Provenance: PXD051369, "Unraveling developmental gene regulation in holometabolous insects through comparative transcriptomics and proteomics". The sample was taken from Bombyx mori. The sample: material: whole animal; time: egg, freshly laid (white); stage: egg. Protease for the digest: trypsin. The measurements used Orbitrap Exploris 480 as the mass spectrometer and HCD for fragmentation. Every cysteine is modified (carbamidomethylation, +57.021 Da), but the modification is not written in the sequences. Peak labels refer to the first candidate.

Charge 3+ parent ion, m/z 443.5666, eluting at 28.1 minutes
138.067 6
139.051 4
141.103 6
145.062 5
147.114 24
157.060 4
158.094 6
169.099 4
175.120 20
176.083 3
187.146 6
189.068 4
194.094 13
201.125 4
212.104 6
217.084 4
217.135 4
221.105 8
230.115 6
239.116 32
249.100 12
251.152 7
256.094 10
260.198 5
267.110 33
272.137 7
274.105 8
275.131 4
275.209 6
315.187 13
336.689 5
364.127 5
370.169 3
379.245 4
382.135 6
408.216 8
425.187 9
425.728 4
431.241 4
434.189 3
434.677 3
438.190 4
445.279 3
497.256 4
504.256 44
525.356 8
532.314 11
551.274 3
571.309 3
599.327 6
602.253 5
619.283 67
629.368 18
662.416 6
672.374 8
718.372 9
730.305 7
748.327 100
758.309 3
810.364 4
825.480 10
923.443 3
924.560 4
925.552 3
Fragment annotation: 147.114 = y1+; 275.209 = y2+; 525.356 = y4+; 662.416 = y5+; 825.480 = y6+; 599.327 = y10++; 189.068 = b2+
Match: MGSEVYHHLKK, probability 0.90
Modifications: none
Elemental formula: C59H93N17O16S
Calculated mass: 1327.6707 Da
Share of listed intensity explained: 10%
Bonds covered: 7 of 10
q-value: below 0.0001
Measured neutral mass: 1327.678 Da